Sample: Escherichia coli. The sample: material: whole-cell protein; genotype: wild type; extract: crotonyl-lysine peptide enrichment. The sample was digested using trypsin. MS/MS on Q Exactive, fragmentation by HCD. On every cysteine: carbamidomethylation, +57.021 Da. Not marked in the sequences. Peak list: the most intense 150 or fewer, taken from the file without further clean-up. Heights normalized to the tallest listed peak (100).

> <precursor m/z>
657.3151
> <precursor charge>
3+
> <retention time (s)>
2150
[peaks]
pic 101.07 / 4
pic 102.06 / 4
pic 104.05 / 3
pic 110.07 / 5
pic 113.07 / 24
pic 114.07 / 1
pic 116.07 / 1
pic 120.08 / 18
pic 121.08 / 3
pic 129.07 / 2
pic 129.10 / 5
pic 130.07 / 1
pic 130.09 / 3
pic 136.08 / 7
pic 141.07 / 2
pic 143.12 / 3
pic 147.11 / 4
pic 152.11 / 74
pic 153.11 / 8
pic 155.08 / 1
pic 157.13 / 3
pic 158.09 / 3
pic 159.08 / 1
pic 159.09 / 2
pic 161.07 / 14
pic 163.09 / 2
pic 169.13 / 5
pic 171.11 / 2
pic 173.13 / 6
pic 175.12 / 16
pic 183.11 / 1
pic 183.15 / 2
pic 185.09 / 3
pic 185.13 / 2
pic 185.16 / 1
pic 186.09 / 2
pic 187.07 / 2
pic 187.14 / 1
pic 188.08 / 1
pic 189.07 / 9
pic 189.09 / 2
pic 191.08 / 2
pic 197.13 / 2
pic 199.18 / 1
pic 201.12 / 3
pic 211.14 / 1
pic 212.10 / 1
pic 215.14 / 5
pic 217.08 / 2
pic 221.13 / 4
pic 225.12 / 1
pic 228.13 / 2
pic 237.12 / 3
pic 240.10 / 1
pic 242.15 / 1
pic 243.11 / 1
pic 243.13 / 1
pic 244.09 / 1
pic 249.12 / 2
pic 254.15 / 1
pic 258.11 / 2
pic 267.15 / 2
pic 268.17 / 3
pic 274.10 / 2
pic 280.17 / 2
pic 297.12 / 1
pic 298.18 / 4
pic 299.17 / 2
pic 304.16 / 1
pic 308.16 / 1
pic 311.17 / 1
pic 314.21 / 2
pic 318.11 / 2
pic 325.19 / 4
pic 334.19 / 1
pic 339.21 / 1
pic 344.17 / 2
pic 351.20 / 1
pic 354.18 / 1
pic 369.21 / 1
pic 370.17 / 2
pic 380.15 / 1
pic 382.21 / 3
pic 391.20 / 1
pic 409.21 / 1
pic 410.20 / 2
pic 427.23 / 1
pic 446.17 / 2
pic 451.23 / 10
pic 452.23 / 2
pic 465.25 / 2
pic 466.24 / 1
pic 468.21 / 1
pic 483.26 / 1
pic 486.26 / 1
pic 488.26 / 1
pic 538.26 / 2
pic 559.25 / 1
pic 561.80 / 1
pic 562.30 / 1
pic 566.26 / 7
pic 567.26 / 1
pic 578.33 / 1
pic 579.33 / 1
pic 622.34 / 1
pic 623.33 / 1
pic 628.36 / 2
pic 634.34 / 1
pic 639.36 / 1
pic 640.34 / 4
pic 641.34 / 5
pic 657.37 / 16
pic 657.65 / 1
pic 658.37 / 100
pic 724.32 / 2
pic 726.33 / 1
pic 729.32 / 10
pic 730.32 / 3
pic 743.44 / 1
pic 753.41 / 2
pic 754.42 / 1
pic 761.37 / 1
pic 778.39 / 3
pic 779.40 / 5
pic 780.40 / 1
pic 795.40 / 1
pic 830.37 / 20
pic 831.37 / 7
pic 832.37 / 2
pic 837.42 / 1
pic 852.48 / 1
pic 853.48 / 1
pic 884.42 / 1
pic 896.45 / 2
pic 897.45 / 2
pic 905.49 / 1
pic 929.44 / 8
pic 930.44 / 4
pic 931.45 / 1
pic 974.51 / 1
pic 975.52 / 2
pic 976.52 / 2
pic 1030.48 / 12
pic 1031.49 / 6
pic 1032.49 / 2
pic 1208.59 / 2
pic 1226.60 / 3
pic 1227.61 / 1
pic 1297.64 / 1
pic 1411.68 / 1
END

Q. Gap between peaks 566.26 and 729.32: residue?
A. The match is tyrosine (Y): gap 163.06, residue mass 163.06.

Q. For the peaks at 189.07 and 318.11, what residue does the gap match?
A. The interval measures 129.04 and matches glutamate (E), residue mass 129.04.

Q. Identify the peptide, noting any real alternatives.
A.
  GMEGAINAK[Crotonyl]TVTYDFER (very strong)

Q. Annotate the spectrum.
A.
830.37	y(6)
120.08	Imm-F
175.12	y(1)
161.07	a(2)
1030.48	y(8)
729.32	y(5)
451.23	y(3)
189.07	b(2)
929.44	y(7)
831.37	y(6) 13C
136.08	Imm-Y
566.26	y(4)
1031.49	y(8) 13C
102.06	Imm-E
930.44	y(7) 13C
382.21	int NAK[Crotonyl]
730.32	y(5) 13C
1226.60	y(9)
121.08	Imm-F 13C
104.05	Imm-M
158.09	y(1)-NH3
258.11	int EGA
832.37	y(6) 13C2
446.17	b(5)
452.23	y(3) 13C
1032.49	y(8) 13C2
299.17	int AIN
318.11	b(3)
1208.59	y(9)-H2O
483.26	int NAK[Crotonyl]T
242.15	int GAI
567.26	y(4) 13C
369.21	int AK[Crotonyl]T
240.10	int EGA-H2O
1297.64	y(10)
1227.61	y(9) 13C
351.20	int AK[Crotonyl]T-H2O
559.25	b(6)
304.16	y(2)
726.33	b(8)-H2O
380.15	int TYD
931.45	y(7) 13C2
1411.68	y(11)

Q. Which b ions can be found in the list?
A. b2, b3, b5 and b6.